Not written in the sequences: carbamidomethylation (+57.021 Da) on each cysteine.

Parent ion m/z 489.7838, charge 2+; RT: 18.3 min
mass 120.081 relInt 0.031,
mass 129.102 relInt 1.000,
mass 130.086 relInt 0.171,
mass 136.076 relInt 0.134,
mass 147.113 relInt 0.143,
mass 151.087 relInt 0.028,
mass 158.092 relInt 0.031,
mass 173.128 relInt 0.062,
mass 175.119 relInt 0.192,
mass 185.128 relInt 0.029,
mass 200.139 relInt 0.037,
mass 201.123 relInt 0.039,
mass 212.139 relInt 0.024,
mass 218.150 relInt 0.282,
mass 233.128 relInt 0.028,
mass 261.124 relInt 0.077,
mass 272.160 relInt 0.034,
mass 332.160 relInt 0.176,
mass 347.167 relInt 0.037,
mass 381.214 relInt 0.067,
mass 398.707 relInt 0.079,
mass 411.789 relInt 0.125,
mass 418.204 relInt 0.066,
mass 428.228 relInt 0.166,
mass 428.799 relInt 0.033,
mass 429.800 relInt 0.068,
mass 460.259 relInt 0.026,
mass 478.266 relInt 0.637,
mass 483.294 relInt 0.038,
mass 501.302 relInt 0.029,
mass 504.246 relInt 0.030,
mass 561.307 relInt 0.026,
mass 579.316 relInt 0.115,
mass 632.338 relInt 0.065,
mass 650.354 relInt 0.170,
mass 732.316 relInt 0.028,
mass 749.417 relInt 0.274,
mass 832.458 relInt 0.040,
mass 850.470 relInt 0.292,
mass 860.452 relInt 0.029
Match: KTVATPYAK - secure
Precursor mass error: -1.6 ppm | Matched intensity: 79% | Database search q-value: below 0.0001 | Precursor neutral mass: 977.553 Da | Residues whose order the peaks leave open: none
Peak assignments: 129.10 -> y1-H2O, 130.09 -> y1-NH3, 136.08 -> Imm-Y, 147.11 -> y1, 200.14 -> y2-H2O, 201.12 -> y2-NH3, 212.14 -> b2-H2O, 218.15 -> y2, 233.13 -> internal PY-CO, 261.12 -> internal PY, 272.16 -> internal TVA, 332.16 -> internal PYA, 381.21 -> y3, 460.26 -> y4-H2O, 478.27 -> y4, 483.29 -> b5-H2O, 501.30 -> b5, 561.31 -> y5-H2O, 579.32 -> y5, 632.34 -> y6-H2O, 650.35 -> y6, 749.42 -> y7, 832.46 -> b8, 850.47 -> y8

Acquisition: Species: Arabidopsis thaliana. Recorded for this sample: material: seedlings; genotype: expressing LTi6b-GFP; treatment: control bait LTi6b-GFP; time: 10 days old; extract: GFP-Trap immunoprecipitation, on-bead trypsin digest. Enzymatic digestion was performed using trypsin. Acquisition details: instrument Q Exactive, fragmentation HCD.